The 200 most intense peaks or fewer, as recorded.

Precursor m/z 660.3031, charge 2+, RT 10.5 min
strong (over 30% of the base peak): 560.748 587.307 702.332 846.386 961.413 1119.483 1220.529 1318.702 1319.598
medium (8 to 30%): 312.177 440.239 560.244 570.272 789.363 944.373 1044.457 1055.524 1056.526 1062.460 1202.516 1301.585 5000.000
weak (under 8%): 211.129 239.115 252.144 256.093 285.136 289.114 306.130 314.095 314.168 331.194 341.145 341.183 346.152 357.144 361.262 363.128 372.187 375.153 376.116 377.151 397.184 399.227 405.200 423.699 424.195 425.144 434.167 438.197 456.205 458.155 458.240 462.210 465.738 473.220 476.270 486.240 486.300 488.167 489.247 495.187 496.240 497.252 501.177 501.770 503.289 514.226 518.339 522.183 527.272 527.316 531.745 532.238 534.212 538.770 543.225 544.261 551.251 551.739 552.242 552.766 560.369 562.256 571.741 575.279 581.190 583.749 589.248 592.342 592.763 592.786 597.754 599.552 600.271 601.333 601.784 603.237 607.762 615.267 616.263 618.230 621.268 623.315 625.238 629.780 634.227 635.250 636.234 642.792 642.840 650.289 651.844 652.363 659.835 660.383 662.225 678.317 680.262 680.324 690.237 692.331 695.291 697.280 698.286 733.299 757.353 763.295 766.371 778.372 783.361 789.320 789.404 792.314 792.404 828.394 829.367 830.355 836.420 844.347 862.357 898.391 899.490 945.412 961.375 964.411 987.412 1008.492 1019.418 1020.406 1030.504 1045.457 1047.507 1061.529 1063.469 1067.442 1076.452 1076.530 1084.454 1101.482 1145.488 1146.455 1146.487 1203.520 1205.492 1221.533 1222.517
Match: VTGTDGSDFQHR (confidence 0.99)
PTMs: none
Precursor error: +1.1 ppm
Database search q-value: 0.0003
Measured neutral mass: 1318.592 Da
Peak annotations:
y2: 312.177
y3: 440.239
y4: 587.307
y5: 702.332
y6: 789.363
y7: 846.386
y7++: 423.699
y8: 961.413
y9: 1062.460
y10: 1119.483
y10++: 560.244
y11: 1220.529
b8: 733.299
b11: 1145.488
y7-NH3: 829.367
y9-H2O: 1044.457
y11-H2O: 1202.516
b4-H2O: 341.183
b5-H2O: 456.205
b9-H2O: 862.357
precursor: 1319.598
int(TGTD): 375.153
y10++ isotope: 560.748
y9-H2O isotope: 1045.457
y9 isotope: 1063.469
b11 isotope: 1146.487
y11-H2O isotope: 1203.520
y11 isotope: 1221.533

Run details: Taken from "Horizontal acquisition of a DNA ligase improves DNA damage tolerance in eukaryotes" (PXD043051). Sample: Adineta vaga. The sample: material: whole animal soluble protein extract. Proteolysis: trypsin. MS used: timsTOF Pro.